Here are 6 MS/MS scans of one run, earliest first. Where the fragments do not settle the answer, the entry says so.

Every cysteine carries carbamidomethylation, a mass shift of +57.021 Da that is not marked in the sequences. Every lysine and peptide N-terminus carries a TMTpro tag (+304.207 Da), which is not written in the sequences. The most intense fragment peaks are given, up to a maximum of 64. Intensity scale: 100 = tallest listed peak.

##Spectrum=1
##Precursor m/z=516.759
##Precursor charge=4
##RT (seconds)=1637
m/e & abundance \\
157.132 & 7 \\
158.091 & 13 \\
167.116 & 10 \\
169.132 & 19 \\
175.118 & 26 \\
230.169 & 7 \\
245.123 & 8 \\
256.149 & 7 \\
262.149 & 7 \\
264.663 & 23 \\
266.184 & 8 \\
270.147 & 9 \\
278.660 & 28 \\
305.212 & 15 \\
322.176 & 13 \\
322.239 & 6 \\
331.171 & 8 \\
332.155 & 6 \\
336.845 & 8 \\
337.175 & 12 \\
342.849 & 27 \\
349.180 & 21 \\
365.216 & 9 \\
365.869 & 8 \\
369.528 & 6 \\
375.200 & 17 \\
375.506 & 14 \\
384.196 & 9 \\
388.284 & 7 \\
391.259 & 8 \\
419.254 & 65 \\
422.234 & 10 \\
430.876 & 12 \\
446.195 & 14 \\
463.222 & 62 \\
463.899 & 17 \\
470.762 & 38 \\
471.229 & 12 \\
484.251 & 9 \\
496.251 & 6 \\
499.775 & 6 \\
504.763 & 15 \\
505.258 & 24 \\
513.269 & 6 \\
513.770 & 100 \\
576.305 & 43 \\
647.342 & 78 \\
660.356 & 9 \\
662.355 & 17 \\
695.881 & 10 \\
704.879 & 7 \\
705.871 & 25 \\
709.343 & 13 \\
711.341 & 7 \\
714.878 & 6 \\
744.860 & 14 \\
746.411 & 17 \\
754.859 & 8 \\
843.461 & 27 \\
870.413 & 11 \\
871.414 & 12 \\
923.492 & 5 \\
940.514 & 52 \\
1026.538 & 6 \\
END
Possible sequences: {"NHSGSRT(ph)PPVALNSSR": "moderate, 80%", "NHSGS(ph)RTPPVALNSSR": "very weak, 20%"}
Fragment annotation (best match): 158.09 y1-NH3 | 175.12 y1 | 245.12 y2-NH3 | 262.15 y2 | 270.15 b2-NH3²⁺ | 278.66 b2²⁺ | 305.21 cleaved tag | 322.18 b3²⁺ | 331.17 y3-H2O | 332.16 y3-NH3 | 349.18 y3 | 365.22 PPVA internal | 375.51 b7³⁺ | 391.26 a1 | 419.25 b1 | 422.23 y8²⁺ | 446.20 y4-NH3 | 463.22 y4 | 470.76 y9²⁺ | 513.77 b7-H3PO4²⁺ | 576.31 y5 | 647.34 y6 | 660.36 b10-H3PO4²⁺ | 662.36 y13-H3PO4²⁺ | 695.88 b11-H3PO4²⁺ | 705.87 y14-H3PO4²⁺ | 709.34 b10²⁺ | 711.34 y13²⁺ | 744.86 b11²⁺ | 746.41 y7 | 754.86 y14²⁺ | 843.46 y8 | 923.49 y9-NH3 | 940.51 y9 | 1026.54 b7-H3PO4

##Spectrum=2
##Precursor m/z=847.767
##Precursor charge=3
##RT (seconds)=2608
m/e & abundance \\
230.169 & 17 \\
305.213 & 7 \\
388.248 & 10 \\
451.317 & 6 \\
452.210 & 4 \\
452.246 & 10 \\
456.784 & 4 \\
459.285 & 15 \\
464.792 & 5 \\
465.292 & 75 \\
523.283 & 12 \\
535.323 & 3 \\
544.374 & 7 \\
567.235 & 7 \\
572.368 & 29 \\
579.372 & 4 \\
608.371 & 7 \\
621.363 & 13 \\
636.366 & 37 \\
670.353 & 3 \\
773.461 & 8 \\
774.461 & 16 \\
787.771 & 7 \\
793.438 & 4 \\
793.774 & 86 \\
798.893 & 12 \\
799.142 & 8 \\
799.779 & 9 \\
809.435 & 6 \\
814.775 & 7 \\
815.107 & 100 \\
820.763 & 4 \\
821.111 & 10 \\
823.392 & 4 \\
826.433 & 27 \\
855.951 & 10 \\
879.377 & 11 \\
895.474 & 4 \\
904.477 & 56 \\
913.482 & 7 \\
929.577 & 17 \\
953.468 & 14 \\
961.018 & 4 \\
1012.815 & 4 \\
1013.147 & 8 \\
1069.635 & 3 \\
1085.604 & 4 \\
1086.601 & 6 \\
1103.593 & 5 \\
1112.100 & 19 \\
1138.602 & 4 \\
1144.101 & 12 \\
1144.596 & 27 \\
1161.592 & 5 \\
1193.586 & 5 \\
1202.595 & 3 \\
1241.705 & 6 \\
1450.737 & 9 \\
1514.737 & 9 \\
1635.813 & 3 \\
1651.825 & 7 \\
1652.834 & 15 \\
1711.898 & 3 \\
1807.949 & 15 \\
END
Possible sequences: {"M(ox)ALPPQEDATAS(ph)PPRQK": "very strong, 98%"}
Share of listed intensity explained: 57%
Cleavages seen: 7 of 16
Protein: Serine/arginine repetitive matrix protein 2 (SRRM2, Q9UQ35)
Taxon: Homo sapiens
Fragment annotation: 305.21 cleaved tag | 451.32 y1 | 452.21 PPQE internal | 452.25 b1 | 456.78 y5-NH3²⁺ | 459.29 b2-CH4SO | 465.29 y5²⁺ | 523.28 b2 | 535.32 y7-H3PO4²⁺ | 567.24 PPQED internal | 572.37 b3-CH4SO | 579.37 y2 | 608.37 a3 | 621.36 y9-H3PO4²⁺ | 636.37 b3 | 670.35 y9²⁺ | 815.11 precursor-H3PO4³⁺ | 826.43 precursor-CH4SO³⁺ | 855.95 y13-H3PO4²⁺ | 904.48 y14-H3PO4²⁺ | 929.58 y5 | 953.47 y14²⁺ | 961.02 y15-H3PO4²⁺ | 1069.64 y7-H3PO4 | 1138.60 b8-CH4SO | 1202.60 b8 | 1514.74 b12-H3PO4 | 1807.95 y14-H3PO4

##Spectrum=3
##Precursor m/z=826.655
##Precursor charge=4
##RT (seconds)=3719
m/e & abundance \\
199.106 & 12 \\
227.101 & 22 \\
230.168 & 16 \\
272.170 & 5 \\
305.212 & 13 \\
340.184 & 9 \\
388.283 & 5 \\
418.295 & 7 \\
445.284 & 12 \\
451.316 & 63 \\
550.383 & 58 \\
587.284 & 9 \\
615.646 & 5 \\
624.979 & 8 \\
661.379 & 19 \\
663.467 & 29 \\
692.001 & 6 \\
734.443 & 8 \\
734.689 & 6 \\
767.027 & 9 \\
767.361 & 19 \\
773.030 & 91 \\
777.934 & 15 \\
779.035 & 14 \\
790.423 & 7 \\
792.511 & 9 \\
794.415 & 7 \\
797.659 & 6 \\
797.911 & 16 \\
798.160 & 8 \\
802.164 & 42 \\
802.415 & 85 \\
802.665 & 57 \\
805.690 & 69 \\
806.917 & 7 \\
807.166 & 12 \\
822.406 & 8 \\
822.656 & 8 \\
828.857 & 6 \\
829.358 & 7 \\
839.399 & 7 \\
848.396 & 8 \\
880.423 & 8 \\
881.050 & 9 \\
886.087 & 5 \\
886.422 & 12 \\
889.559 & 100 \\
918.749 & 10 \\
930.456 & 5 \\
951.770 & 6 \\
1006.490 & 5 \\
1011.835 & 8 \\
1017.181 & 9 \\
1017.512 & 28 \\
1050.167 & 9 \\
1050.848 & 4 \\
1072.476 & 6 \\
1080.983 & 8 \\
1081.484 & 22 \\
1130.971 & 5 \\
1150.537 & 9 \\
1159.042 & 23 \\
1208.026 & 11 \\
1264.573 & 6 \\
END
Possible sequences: {"LGADESEEEGRRGS(ph)LSNAGDPEIVK": "moderate, 75%", "LGADES(ph)EEEGRRGSLSNAGDPEIVK": "very weak, 15%", "LGADESEEEGRRGSLS(ph)NAGDPEIVK": "very weak, 10%"}
Protein: Nardilysin (NRDC, O43847)
Taxon: Homo sapiens
Fragment annotation (best match): 199.11 PE-CO internal | 227.10 PE internal | 305.21 cleaved tag | 340.18 PEI internal | 418.30 b1 | 445.28 y5²⁺ | 451.32 y1 | 550.38 y2 | 661.38 b4 | 663.47 y3 | 790.42 b5 | 792.51 y4 | 802.16 precursor-H3PO4⁴⁺ | 802.42 precursor-H3PO4⁴⁺ M+1 | 802.67 precursor-H3PO4⁴⁺ M+2 | 805.69 b20³⁺ | 822.41 precursor-NH3⁴⁺ | 822.66 precursor-NH3⁴⁺ M+1 | 880.42 b14-H3PO4²⁺ | 881.05 b22³⁺ | 889.56 y5 | 918.75 b23³⁺ | 951.77 b24³⁺ | 1006.49 b7 | 1159.04 b20-H3PO4²⁺ | 1208.03 b20²⁺ | 1264.57 b9

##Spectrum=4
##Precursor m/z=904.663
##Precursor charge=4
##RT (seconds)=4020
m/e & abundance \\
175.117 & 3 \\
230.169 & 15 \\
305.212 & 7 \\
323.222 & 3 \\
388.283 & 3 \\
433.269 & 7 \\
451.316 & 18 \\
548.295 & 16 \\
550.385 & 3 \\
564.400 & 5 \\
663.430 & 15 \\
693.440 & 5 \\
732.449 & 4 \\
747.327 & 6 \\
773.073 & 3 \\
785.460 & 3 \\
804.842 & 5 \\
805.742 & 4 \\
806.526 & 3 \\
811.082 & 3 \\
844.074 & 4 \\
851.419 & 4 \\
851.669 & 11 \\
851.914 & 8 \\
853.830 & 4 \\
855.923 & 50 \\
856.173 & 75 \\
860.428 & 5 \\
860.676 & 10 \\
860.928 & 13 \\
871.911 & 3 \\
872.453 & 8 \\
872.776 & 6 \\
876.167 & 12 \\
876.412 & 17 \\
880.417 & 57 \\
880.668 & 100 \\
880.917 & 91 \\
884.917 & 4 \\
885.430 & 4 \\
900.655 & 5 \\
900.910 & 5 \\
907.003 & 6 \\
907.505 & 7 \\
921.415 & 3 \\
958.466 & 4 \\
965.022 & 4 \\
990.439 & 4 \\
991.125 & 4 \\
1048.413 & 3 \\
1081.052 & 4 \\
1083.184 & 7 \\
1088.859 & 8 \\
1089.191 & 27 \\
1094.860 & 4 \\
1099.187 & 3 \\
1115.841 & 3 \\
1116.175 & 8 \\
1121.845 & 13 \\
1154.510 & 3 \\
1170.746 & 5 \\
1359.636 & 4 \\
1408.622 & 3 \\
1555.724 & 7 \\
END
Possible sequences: {"QNGS(ph)NDS(ph)DRYSDNEEDSKIELK": "very weak, 20%", "QNGSNDS(ph)DRYS(ph)DNEEDSKIELK": "very weak, 20%", "QNGS(ph)NDSDRYS(ph)DNEEDSKIELK": "very weak, 15%", "QNGSNDSDRY(ph)S(ph)DNEEDSKIELK": "very weak, 15%"}
Fragment annotation (best match): 305.21 cleaved tag | 433.27 b1 | 451.32 y1 | 564.40 y2 | 663.43 y6²⁺ | 693.44 y3 | 785.46 y8²⁺ | 806.53 y4 | 907.00 y10²⁺ | 907.51 y10²⁺ M+1 | 1081.05 y13-NH3²⁺

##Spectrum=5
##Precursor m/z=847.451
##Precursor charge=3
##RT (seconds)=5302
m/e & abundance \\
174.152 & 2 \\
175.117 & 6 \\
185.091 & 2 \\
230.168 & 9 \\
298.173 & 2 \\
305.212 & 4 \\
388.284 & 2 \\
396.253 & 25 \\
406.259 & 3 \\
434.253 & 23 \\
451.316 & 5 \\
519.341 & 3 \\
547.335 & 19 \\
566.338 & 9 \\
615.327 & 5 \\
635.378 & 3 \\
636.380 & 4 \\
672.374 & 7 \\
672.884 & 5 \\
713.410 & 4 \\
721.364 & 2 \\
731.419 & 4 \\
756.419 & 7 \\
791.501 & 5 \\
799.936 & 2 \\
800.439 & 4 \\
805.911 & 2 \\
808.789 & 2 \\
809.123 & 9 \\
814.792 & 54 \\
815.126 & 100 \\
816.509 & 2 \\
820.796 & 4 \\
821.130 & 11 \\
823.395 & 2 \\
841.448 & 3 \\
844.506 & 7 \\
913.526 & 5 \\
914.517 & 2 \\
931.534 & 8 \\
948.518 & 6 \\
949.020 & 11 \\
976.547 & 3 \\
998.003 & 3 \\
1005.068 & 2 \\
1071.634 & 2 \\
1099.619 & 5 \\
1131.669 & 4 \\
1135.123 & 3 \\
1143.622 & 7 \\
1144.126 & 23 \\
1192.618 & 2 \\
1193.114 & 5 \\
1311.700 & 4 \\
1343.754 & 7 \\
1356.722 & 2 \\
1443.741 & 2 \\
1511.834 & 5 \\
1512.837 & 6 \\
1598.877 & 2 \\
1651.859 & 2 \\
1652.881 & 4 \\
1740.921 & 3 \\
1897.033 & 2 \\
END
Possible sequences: {"ELPSLSPAPDTGLS(ph)PSKR": "strong, 95%"}
Share of listed intensity explained: 75%
Cleavages seen: 9 of 17
Fragment annotation: 175.12 y1 | 185.09 PS internal | 298.17 LPS internal | 305.21 cleaved tag | 396.25 y4²⁺ | 406.26 a1 | 434.25 b1 | 519.34 a2 | 547.34 b2 | 566.34 y8-H3PO4²⁺ | 615.33 y8²⁺ | 672.37 y10-H3PO4²⁺ | 713.41 b4-H2O | 721.36 y10²⁺ | 731.42 b4 | 756.42 y12-H3PO4²⁺ | 791.50 y4 | 799.94 y13-H3PO4²⁺ | 814.79 precursor-H3PO4³⁺ | 815.13 precursor-H3PO4³⁺ M+1 | 816.51 a5 | 841.45 precursor-H2O³⁺ | 844.51 b5 | 913.53 b6-H2O | 931.53 b6 | 948.52 y16-H3PO4²⁺ | 949.02 y16-H3PO4²⁺ M+1 | 1005.07 y17-H3PO4²⁺ | 1071.63 a8 | 1099.62 b8 | 1131.67 y8-H3PO4 | 1311.70 b10 | 1343.75 y10-H3PO4 | 1511.83 y12-H3PO4 | 1512.84 y12-H3PO4 M+1 | 1598.88 y13-H3PO4 | 1651.86 b14-H3PO4

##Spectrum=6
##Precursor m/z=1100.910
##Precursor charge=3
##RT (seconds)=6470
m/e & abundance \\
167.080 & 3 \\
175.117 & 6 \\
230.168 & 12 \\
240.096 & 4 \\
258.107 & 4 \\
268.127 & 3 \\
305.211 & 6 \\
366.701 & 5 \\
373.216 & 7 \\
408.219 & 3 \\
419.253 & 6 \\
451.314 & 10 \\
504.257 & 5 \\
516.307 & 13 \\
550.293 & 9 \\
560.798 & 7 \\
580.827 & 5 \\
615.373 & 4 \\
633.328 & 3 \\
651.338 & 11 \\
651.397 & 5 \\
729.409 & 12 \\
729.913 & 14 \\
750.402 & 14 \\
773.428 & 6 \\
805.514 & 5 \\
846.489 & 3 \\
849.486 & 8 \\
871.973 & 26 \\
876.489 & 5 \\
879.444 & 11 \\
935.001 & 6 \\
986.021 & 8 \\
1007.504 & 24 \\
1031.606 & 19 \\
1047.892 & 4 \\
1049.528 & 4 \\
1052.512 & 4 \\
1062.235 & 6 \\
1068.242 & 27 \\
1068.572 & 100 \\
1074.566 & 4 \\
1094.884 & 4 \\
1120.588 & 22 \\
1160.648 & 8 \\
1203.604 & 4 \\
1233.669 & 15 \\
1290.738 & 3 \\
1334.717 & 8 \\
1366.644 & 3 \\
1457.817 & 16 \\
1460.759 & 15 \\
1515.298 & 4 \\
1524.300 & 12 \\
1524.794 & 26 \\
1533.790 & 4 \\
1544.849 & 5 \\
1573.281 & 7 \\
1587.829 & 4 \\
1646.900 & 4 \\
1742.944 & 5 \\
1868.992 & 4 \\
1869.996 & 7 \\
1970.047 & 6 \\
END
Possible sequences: {"NMTVEQLLTGS(ph)PTSPTVEPEKPTR": "strong, 90%"}
Share of listed intensity explained: 55%
Cleavages seen: 17 of 23
Protein: (E3-independent) E2 ubiquitin-conjugating enzyme (UBE2O, Q9C0C9)
Taxon: Homo sapiens
Fragment annotation: 175.12 y1 | 240.10 EQ-H2O internal | 258.11 EQ internal | 305.21 cleaved tag | 373.22 y3 | 419.25 b1 | 516.31 y6²⁺ | 550.29 b2 | 580.83 y7²⁺ | 633.33 b3-H2O | 651.34 b3 | 729.41 y10²⁺ | 729.91 y10²⁺ M+1 | 750.40 b4 | 805.51 y4 | 871.97 y13²⁺ | 879.44 b5 | 935.00 y15-H3PO4²⁺ | 1007.50 b6 | 1031.61 y6 | 1068.24 precursor-H3PO4³⁺ | 1094.88 precursor-H2O³⁺ | 1120.59 b7 | 1160.65 y7 | 1233.67 b8 | 1334.72 b9 | 1457.82 y10 | 1460.76 b11-H3PO4 | 1544.85 y11 | 1742.94 y13 | 1868.99 y15-H3PO4 | 1870.00 y15-H3PO4 M+1 | 1970.05 y16-H3PO4

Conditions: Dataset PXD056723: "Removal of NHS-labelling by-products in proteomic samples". Species in the dataset: Homo sapiens and Bos taurus. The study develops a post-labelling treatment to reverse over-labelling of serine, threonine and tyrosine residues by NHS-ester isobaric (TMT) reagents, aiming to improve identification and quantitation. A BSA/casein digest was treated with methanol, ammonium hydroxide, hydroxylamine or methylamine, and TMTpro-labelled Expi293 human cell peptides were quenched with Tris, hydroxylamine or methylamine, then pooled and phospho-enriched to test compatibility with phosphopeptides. Sample conditions: strain: Expi293; material: cell line tryptic peptides; treatment: pooled quench conditions; extract: phosphopeptide enriched (Zr IMAC); pooled channels: Tris, hydroxylamine, methylamine quench. Enzymatic digestion was performed using trypsin. Instrument: Orbitrap Ascend, HCD.